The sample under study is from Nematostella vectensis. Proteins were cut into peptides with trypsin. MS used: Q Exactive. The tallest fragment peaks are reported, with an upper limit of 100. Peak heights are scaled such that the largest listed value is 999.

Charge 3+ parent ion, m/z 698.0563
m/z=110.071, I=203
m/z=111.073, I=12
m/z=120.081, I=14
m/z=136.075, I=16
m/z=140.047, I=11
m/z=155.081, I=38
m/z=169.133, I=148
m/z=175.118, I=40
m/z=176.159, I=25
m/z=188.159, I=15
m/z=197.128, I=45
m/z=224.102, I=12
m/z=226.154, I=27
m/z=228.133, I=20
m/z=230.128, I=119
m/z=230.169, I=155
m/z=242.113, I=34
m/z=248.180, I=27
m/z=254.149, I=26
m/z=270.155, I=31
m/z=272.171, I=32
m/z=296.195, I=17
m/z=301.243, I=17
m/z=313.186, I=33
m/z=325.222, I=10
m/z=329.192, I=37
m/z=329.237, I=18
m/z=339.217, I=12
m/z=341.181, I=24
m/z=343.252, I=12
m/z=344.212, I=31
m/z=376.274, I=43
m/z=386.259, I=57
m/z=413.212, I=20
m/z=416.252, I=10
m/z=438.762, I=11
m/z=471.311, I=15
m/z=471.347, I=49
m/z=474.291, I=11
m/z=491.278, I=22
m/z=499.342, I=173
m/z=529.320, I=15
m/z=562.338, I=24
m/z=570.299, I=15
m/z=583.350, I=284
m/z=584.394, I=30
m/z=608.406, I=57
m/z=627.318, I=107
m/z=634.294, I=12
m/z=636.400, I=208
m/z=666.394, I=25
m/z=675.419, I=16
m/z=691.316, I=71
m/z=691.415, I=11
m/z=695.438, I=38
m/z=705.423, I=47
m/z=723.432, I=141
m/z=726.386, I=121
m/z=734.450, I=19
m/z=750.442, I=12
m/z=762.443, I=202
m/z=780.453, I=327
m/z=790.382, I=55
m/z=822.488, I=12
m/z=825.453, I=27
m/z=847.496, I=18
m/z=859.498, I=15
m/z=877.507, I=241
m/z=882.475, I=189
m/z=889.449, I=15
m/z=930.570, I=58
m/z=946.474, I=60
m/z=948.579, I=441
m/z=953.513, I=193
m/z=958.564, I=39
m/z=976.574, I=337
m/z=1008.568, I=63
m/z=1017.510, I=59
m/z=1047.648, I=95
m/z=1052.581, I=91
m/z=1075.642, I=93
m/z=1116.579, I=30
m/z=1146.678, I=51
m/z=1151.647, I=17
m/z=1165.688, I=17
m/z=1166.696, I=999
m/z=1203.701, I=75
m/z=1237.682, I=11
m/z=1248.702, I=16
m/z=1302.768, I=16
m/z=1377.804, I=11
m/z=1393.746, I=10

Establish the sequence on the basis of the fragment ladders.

Precursor: m/z 698.0563; charge: 3+; neutral mass: 2091.147 Da.

Take water plus a proton (19.018) as the start and read the y series from the C-terminus:
y1 175.118: +156.100 = R
y2 272.171: +97.053 = P
y? 634.294: +362.123 = an open gap
y? 691.316: +57.022 = G
y? 790.382: +99.066 = V
y? 889.449: +99.067 = V
y? 946.474: +57.025 = G
y? 1017.510: +71.036 = A
y? 1116.579: +99.069 = V
Delta (MH+ - last y): 975.58 = an open gap

b ladder from the N-terminus, baseline proton = 1.007:
b1 329.237: +328.230 = V with the terminal +229.16
b2 386.259: +57.022 = G
b3 499.342: +113.083 = L/I
b4 636.400: +137.058 = H
b5 723.432: +87.032 = S
b6 780.453: +57.021 = G
b7 877.507: +97.054 = P
b8 976.574: +99.067 = V
b9 1075.642: +99.068 = V
b10 1146.678: +71.036 = A
b11 1203.701: +57.023 = G
b12 1302.768: +99.067 = V

Together the steps give [TMT6plex]-VGLHSGPVVAGVVG(362.123 Da)PR, with each open stretch written as its mass. L stands for leucine or isoleucine, which have the same mass.

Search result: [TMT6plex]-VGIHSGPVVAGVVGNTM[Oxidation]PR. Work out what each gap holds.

362.123 Da is NTM[Oxidation], whose residues add up to 362.126.
Total: 2091.146 Da calculated, 2091.147 Da from the precursor.

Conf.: 0.99
What each peak is: {"948.579": "a8", "976.574": "b8", "780.453": "b6", "877.507": "b7", "636.400": "b4", "110.071": "Imm-H", "762.443": "b6-H2O", "953.513": "y10-CH4SO", "882.475": "y9-CH4SO", "499.342": "b3", "230.169": "whole tag", "169.133": "int(PV-CO)", "723.432": "b5", "726.386": "y7-CH4SO", "627.318": "y6-CH4SO", "1047.648": "a9", "1075.642": "b9", "1052.581": "y11-CH4SO", "1203.701": "b11", "691.316": "y6", "946.474": "y9", "1017.510": "y10", "608.406": "a4", "386.259": "b2", "790.382": "y7", "1146.678": "b10", "471.347": "a3", "705.423": "b5-H2O", "197.128": "int(PV)", "175.118": "y1", "958.564": "b8-H2O", "155.081": "int(GP)", "695.438": "a5", "242.113": "int(SGP)", "313.186": "int(GVVG)", "272.171": "y2", "1116.579": "y11", "825.453": "y8-CH4SO", "254.149": "int(GPV)", "341.181": "int(SGPV)", "228.133": "int(VAG)", "329.237": "b1", "296.195": "int(PVV)", "1151.647": "y12-CH4SO", "301.243": "a1", "1302.768": "b12", "1248.702": "y13-CH4SO", "889.449": "y8", "859.498": "b7-H2O", "529.320": "b9-H2O 2+", "570.299": "y5-CH4SO", "634.294": "y5", "111.073": "Imm-H isotope", "224.102": "int(SGP-H2O)"}